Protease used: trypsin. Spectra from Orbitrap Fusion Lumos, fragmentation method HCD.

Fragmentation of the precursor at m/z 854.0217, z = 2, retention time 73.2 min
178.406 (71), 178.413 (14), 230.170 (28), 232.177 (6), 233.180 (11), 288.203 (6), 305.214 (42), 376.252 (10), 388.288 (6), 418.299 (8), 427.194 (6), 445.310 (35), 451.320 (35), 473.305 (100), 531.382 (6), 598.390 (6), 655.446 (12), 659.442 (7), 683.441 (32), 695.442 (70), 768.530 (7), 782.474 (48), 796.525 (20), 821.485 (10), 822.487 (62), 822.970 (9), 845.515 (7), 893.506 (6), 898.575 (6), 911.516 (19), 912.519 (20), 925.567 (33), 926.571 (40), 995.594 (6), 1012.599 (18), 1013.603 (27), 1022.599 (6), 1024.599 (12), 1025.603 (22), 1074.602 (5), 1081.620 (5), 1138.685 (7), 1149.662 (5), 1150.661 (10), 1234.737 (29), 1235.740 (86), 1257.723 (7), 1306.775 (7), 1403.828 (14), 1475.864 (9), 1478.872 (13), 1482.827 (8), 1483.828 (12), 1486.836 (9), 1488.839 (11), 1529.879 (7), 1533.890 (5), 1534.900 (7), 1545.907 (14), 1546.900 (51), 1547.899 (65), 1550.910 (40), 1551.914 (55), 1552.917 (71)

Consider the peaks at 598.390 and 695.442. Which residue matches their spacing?
They sit 97.052 apart, and that matches proline (P) (residue mass 97.053).

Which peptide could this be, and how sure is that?
(tmtpro)-PAPLLESPFK(tmtpro) [very high]

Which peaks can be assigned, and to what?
[(451.320, "y1"), (598.390, "y2"), (695.442, "y3"), (782.474, "y4"), (911.516, "y5"), (1024.599, "y6"), (1234.737, "y8"), (473.305, "b2"), (683.441, "b4"), (796.525, "b5"), (925.567, "b6"), (1012.599, "b7"), (893.506, "y5-H2O"), (445.310, "a2"), (655.446, "a4"), (768.530, "a5"), (845.515, "precursor-NH3^2"), (305.214, "intact tag"), (912.519, "y5 13C")]

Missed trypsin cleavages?
None were missed.

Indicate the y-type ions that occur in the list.
y1, y2, y3, y4, y5, y6 and y8.